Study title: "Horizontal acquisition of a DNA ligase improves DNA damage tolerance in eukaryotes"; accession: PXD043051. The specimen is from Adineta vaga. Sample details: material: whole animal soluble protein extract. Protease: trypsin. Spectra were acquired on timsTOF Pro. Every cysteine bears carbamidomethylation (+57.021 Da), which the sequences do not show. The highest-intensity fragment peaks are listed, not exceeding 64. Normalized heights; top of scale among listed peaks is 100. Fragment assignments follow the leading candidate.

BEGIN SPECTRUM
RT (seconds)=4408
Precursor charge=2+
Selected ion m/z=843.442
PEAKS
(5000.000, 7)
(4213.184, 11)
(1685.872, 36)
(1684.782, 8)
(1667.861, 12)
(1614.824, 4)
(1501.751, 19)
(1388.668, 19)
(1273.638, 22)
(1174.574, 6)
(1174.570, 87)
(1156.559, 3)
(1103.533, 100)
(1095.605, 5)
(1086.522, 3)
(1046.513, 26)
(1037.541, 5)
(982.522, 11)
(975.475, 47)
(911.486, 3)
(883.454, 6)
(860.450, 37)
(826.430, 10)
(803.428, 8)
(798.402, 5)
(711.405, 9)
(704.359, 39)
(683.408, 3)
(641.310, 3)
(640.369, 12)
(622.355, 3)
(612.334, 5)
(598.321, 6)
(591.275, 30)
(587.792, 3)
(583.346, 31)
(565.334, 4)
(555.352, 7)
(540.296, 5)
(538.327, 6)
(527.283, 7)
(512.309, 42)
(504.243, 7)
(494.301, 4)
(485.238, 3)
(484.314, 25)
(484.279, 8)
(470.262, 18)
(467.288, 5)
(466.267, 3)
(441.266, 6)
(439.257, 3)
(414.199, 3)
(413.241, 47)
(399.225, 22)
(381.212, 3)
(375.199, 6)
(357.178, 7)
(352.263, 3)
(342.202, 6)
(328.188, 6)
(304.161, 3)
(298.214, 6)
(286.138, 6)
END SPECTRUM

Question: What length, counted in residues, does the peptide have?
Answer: It has 17 residues.

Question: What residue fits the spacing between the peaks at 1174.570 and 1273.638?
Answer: Spacing 99.068 -> valine (V), residue mass 99.068.

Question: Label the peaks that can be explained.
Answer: y2 +ER at 304.161, y3 +A at 375.199, y5 +TD at 591.275, y6 +I at 704.359, y7 +V at 803.428, y8 +G at 860.450, y9 +D at 975.475, y10 +A at 1046.513, y11 +G at 1103.533, y12 +A at 1174.570, y12²⁺ at 587.792, y13 +V at 1273.638, y16 +VLE at 1614.824, b4 at 413.241, b5 +V at 512.309, b6 +A at 583.346, b7 +G at 640.369, b8 +A at 711.405, b9 +D at 826.430, b10 +G at 883.454, b11 +V at 982.522, b12 +I at 1095.605, y12-H2O at 1156.559, b5-H2O at 494.301, b6-H2O at 565.334, b7-H2O at 622.355, a5 at 484.314, a6 at 555.352, a8 at 683.408, p at 1685.872, VLE internal at 342.202, EVAG internal at 357.178

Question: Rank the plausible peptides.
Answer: AVLEVAGADGVITDAER
Reliability: 0.98

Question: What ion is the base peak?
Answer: mz=1103.533; ion=y11; description=the last 11 residues (GADGVITDAER), charge 1+

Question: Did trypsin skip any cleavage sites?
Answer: Missed cleavages: none.